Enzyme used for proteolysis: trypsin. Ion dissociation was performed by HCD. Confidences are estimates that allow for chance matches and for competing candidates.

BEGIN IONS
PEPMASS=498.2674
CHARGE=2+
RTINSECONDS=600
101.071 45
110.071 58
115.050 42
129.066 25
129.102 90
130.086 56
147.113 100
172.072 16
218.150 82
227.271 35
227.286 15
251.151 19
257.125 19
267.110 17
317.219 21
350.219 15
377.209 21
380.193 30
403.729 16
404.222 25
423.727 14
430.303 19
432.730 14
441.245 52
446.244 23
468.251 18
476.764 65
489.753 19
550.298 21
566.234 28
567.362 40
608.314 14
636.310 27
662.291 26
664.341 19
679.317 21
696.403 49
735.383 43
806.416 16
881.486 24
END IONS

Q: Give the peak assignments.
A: 147.113 y1, 129.102 y1-H2O, 218.150 y2, 110.071 immonium H, 130.086 y1-NH3, 441.245 y8²⁺, 696.403 y6, 101.071 immonium Q, 115.050 b1, 567.362 y5, 380.193 int. EHL, 566.234 b5, 662.291 b6-NH3, 404.222 y7-NH3²⁺, 881.486 y8, 317.219 y3, 679.317 b6, 430.303 y4, 251.151 int. HL, 489.753 p-NH3²⁺, 267.110 int. EH, 172.072 b2, 403.729 y7-H2O²⁺, 350.219 int. HLV, 432.730 y8-NH3²⁺

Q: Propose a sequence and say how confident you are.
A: [Carbamyl]-AGQEHLVAK
Probability correct: 85%

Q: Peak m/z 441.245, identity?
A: The m/z 441.245 peak is y8²⁺, meaning the last 8 residues (GQEHLVAK), charge 2+.